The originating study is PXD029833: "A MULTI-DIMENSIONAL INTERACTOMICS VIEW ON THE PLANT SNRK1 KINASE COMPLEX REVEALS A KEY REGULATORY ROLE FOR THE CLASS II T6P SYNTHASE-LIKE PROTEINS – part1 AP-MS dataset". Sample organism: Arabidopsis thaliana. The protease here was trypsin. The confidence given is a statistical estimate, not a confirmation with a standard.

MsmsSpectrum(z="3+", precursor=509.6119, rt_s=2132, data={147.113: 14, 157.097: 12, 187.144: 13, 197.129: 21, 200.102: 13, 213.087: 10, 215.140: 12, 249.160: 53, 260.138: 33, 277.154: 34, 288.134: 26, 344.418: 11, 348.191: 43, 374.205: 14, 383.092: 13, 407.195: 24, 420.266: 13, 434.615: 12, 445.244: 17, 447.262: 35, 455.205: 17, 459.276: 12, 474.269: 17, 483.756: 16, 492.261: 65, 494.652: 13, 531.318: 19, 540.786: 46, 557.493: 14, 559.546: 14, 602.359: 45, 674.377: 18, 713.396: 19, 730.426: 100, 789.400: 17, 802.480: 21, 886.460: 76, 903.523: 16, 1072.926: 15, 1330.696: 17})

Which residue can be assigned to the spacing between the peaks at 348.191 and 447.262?
The match is valine (V): gap 99.071, residue mass 99.068.

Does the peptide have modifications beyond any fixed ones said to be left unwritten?
Modifications to report: none.

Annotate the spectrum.
y1+	147.113
int. VP	197.129
int. QA	200.102
int. PD	213.087
a2+	249.160
b2+	277.154
b3+	348.191
int. PPPD	407.195
b4+	447.262
y4+	474.269
y9++	492.261
y10++	540.786
y6+	674.377
y7+	789.400
y8+	886.460

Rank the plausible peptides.
YLAVPPPDTVQQAK
Estimated probability: 0.99

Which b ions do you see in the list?
b2, b3 and b4.

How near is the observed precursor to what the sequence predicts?
Against the calculated m/z of 509.6120, the error is -0.1 ppm.